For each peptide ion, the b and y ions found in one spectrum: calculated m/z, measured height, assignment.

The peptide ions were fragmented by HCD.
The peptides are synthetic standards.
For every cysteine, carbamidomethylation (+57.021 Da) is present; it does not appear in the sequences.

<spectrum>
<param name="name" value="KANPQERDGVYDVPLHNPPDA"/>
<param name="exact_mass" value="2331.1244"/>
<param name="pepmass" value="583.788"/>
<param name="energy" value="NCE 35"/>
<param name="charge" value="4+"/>
<mzs>200.139 205.082 302.135 314.182 399.187 430.717 470.236 480.251 498.746 513.230 548.281 607.308 629.812 645.322 650.289 677.673 687.326 736.860 748.366 763.373 785.386 841.928 860.426 897.426 910.458 967.479 1095.554</mzs>
<intensities>70 40 190 120 420 140 50 20 50 50 330 170 110 340 30 40 1000 200 40 30 50 170 120 20 50 50 10</intensities>
<annotation>"b2" "y2" "y3" "b3" "y4" "y8^2+" "b8^2+" "y9^2+" "b9^2+" "y5" "b10^2+" "b16^3+" "b11^2+" "b17^3+" "y6" "b18^3+" "b12^2+" "b13^2+" "b20^3+" "y7" "b14^2+" "b15^2+" "y8" "y16^2+" "b16^2+" "b17^2+" "b10"</annotation>
</spectrum>

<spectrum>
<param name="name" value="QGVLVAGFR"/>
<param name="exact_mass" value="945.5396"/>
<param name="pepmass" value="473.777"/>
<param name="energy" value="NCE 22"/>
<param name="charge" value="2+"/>
<mzs>175.119 186.087 275.161 285.156 322.187 331.703 379.209 398.240 450.246 497.308 549.314 568.345 662.398 761.467 818.488</mzs>
<intensities>30 80 10 280 20 60 240 60 1000 30 430 10 340 70 50</intensities>
<annotation>"y1" "b2" "y5^2+" "b3" "y2" "y6^2+" "y3" "b4" "y4" "b5" "y5" "b6" "y6" "y7" "y8"</annotation>
</spectrum>

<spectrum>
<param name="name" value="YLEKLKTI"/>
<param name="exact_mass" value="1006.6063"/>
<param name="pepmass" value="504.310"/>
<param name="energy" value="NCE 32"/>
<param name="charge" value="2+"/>
<mzs>132.102 233.150 277.155 301.715 361.245 366.237 388.239 406.197 422.779 438.763 474.329 534.292 602.424 647.376 731.466 775.471 844.550 876.519</mzs>
<intensities>230 480 600 10 360 70 40 150 300 300 180 140 350 360 1000 150 330 90</intensities>
<annotation>"y1" "y2" "b2" "y5^2+" "y3" "y6^2+" "b6^2+" "b3" "y7^2+" "b7^2+" "y4" "b4" "y5" "b5" "y6" "b6" "y7" "b7"</annotation>
</spectrum>

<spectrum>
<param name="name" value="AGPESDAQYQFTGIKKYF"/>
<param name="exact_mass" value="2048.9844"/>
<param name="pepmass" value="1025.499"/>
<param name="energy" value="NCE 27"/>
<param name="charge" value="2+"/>
<mzs>226.119 329.150 355.161 442.193 457.245 557.220 585.340 628.257 747.393 755.445 756.316 797.381 848.422 856.493 861.428 919.379 942.960 961.470 989.981 1003.561 1131.620 1194.506 1294.683 1422.742 1493.779 1695.838</mzs>
<intensities>237 136 305 119 441 203 508 339 102 288 271 186 220 339 271 119 542 1000 254 390 186 136 305 136 254 153</intensities>
<annotation>"b3" "y2" "b4" "b5" "y3" "b6" "y4" "b7" "y12^2+" "y6" "b8" "b15^2+" "y14^2+" "y7" "b16^2+" "b9" "b17^2+" "y16^2+" "y17^2+" "y8" "y9" "b11" "y10" "y11" "y12" "y14"</annotation>
</spectrum>

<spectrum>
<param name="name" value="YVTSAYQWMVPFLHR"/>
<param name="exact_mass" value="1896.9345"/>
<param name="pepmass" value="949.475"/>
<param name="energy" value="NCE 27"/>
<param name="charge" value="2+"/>
<mzs>175.119 263.139 312.178 364.187 425.262 522.256 572.330 669.383 685.319 688.850 724.369 767.885 768.452 813.378 818.409 867.943 899.492 999.457 1085.571 1130.498 1213.630 1229.566 1376.693 1447.730 1534.762 1635.810</mzs>
<intensities>120 110 100 60 50 90 30 1000 70 10 10 80 240 60 230 20 340 90 440 60 260 100 200 60 30 30</intensities>
<annotation>"y1" "b2" "y2" "b3" "y3" "b5" "y4" "y5" "b6" "y10^2+" "y11^2+" "y12^2+" "y6" "b7" "y13^2+" "y14^2+" "y7" "b8" "y8" "b9" "y9" "b10" "y10" "y11" "y12" "y13"</annotation>
</spectrum>

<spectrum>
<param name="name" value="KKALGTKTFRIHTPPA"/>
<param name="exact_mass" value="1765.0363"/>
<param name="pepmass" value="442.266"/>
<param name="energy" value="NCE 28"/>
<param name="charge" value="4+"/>
<mzs>129.102 187.108 257.197 284.160 364.245 461.286 494.968 527.319 546.654 691.425 741.949</mzs>
<intensities>132 341 11 385 11 198 1000 88 33 44 22</intensities>
<annotation>"b2^2+" "y2" "b2" "y3" "b7^2+" "b12^3+" "b13^3+" "b14^3+" "y15^3+" "b12^2+" "b13^2+"</annotation>
</spectrum>

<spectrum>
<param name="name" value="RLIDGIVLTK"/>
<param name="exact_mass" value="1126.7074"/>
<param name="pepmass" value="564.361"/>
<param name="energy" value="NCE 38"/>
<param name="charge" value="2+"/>
<mzs>147.113 248.160 361.245 383.277 384.242 460.313 491.308 498.303 555.325 630.419 668.409 767.477 880.561 981.609</mzs>
<intensities>360 500 130 30 10 40 10 580 440 20 1000 880 250 50</intensities>
<annotation>"y1" "y2" "y3" "b3" "b7^2+" "y4" "b9^2+" "b4" "b5" "y6" "b6" "b7" "b8" "b9"</annotation>
</spectrum>

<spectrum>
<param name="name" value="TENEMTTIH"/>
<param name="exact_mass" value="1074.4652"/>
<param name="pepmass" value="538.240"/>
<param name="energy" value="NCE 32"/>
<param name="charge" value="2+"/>
<mzs>156.077 231.098 269.161 345.140 370.208 471.256 474.183 602.297 731.339 845.382 974.425</mzs>
<intensities>1000 740 260 140 240 450 60 410 210 660 50</intensities>
<annotation>"y1" "b2" "y2" "b3" "y3" "y4" "b4" "y5" "y6" "y7" "y8"</annotation>
</spectrum>

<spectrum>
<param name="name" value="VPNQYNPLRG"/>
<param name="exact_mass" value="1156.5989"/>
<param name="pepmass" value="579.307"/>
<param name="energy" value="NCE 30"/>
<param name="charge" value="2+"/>
<mzs>197.128 232.140 311.171 439.230 442.277 481.246 529.773 541.791 556.320 602.293 716.336 719.383 847.442 961.485 1058.538</mzs>
<intensities>60 30 30 40 180 30 1000 20 150 20 20 220 150 250 70</intensities>
<annotation>"b2" "y2" "b3" "b4" "y4" "y8^2+" "y9^2+" "b9^2+" "y5" "b5" "b6" "y6" "y7" "y8" "y9"</annotation>
</spectrum>

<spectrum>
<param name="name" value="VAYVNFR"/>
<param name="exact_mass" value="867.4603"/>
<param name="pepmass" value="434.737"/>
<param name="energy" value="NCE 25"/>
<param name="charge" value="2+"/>
<mzs>171.113 175.119 322.187 334.176 349.685 436.230 535.299 698.362 769.399</mzs>
<intensities>270 10 20 60 120 230 290 1000 440</intensities>
<annotation>"b2" "y1" "y2" "b3" "y5^2+" "y3" "y4" "y5" "y6"</annotation>
</spectrum>